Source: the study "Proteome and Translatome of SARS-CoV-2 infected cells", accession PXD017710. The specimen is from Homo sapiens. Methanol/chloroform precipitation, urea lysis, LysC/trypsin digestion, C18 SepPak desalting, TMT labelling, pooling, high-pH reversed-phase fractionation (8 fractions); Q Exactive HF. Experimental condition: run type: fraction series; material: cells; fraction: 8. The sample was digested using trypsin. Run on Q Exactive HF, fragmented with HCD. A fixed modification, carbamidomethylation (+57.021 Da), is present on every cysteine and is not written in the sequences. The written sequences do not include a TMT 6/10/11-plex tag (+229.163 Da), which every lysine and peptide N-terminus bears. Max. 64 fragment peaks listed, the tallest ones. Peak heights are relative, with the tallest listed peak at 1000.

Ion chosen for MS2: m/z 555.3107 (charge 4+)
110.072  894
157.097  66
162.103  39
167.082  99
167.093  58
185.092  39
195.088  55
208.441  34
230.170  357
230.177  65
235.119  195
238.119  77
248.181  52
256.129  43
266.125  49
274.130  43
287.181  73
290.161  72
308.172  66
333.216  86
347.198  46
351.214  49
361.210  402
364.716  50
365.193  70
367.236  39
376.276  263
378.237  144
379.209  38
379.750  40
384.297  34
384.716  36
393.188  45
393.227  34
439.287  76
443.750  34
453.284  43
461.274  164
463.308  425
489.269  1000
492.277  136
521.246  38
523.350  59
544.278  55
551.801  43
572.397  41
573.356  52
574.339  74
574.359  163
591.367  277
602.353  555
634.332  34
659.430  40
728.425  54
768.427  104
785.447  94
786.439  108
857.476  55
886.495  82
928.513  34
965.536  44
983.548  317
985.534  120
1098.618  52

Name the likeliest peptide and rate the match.
MQLPSAAGLHPTGHQSK
Posterior probability: 0.99

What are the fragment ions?
110.072,immonium H
157.097,PS-28 internal
167.082,PS-18 internal
167.093,GH-28 internal
185.092,PS internal
195.088,GH internal
230.170,cleaved tag
235.119,HP internal
238.119,PSA-18 internal
256.129,PSA internal
266.125,HQ internal
287.181,y3-18^2
308.172,GLH internal
333.216,a1
361.210,b1
364.716,y4^2
376.276,y1
379.209,AGLH internal
384.716,y5-17^2
393.188,HPTG internal
393.227,y5^2
443.750,y6^2
461.274,a2
463.308,y2
489.269,b2
492.277,y7^2
521.246,PTGHQ internal
551.801,y8-18^2
573.356,y3-18
574.339,y3-17
574.359,a3
591.367,y3
602.353,b3
728.425,y4
768.427,b5-18
785.447,y5
786.439,b5
857.476,b6
886.495,y6
928.513,b7
965.536,y7-18
983.548,y7
985.534,b8
1098.618,b9

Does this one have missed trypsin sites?
No.

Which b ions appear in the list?
b1, b2, b3, b5, b6, b7, b8 and b9.

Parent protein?
Ribosome biogenesis regulatory protein homolog (RRS1, Q15050), residues 199 to 215.

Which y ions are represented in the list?
y1, y2, y3, y4, y5, y6 and y7.